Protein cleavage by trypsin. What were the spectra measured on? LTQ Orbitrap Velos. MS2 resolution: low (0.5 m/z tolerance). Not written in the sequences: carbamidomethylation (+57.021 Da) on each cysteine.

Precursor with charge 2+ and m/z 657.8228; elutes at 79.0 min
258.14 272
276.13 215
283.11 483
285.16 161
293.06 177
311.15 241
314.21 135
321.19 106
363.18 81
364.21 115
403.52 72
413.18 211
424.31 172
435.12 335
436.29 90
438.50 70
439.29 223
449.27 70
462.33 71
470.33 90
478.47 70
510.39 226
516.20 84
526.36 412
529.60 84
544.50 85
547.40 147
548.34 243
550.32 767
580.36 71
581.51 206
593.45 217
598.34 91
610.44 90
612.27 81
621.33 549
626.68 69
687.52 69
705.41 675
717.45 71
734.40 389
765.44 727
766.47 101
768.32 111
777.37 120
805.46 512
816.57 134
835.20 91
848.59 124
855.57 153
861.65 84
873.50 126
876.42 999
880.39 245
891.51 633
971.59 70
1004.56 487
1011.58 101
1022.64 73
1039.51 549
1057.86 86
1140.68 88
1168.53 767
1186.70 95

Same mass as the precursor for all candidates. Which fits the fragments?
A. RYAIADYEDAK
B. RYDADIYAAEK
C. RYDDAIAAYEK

C, that is, RYDDAIAAYEK. How many b and y ions does each candidate match? 2 for A, 10 for B and 17 for C.

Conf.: firm, 99%
Labelled peaks: 258.14 y2-H2O, 276.13 y2, 311.15 b5 2+, 435.12 b3, 436.29 b3 isotope, 439.29 y3, 510.39 y4, 550.32 b4, 621.33 b5, 717.45 b6-NH3, 734.40 b6, 765.44 y7, 766.47 y7 isotope, 805.46 b7, 876.42 b8, 880.39 y8, 1011.58 a9, 1022.64 b9-NH3, 1039.51 b9, 1168.53 b10